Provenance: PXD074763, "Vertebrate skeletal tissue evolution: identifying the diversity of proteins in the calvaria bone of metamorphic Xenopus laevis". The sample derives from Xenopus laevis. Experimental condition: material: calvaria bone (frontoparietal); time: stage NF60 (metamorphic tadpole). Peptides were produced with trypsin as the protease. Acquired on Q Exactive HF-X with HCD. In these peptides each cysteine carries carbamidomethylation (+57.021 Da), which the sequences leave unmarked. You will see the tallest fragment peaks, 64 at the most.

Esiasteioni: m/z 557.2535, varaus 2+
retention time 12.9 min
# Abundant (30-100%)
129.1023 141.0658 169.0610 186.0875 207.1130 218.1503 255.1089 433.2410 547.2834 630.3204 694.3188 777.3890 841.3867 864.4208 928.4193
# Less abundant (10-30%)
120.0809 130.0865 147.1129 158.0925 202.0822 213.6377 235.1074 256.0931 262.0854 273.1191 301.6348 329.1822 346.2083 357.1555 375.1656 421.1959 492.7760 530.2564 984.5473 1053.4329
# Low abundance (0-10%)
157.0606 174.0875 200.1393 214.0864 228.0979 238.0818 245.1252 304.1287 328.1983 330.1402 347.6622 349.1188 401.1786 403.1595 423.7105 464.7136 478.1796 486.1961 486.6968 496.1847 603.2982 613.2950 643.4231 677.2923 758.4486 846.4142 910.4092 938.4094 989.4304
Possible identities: {"ANSFM[Oxidation]NSQAK": "near certain"}
Mods: oxidation on M5; Error: +0.3 ppm; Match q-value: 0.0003
Labelled peaks: imm. F = 120.0809; y1-H2O = 129.1023; y1-NH3 = 130.0865; y1 = 147.1129; a2 = 158.0925; b2-NH3 = 169.0610; internal NS-CO = 174.0875; b2 = 186.0875; y2-H2O = 200.1393; internal NS = 202.0822; internal SF-CO = 207.1130; y2 = 218.1503; internal SF = 235.1074; a3 = 245.1252; b3-H2O = 255.1089; b3-NH3 = 256.0931; internal M[Oxidation]N = 262.0854; b3 = 273.1191; y3-H2O = 328.1983; y3-NH3 = 329.1822; internal NSQ = 330.1402; y3 = 346.2083; y6^2 = 347.6622; internal M[Oxidation]NS = 349.1188; internal NSQA = 401.1786; b4-NH3 = 403.1595; y7^2 = 421.1959; y4 = 433.2410; y8^2 = 464.7136; internal NSFM[Oxidation] = 496.1847; y5-NH3 = 530.2564; y5 = 547.2834; y6-CH4SO = 630.3204; y6-NH3 = 677.2923; y6 = 694.3188; y7-CH4SO = 777.3890; y7 = 841.3867; y8-CH4SO = 864.4208; y8-H2O = 910.4092; y8 = 928.4193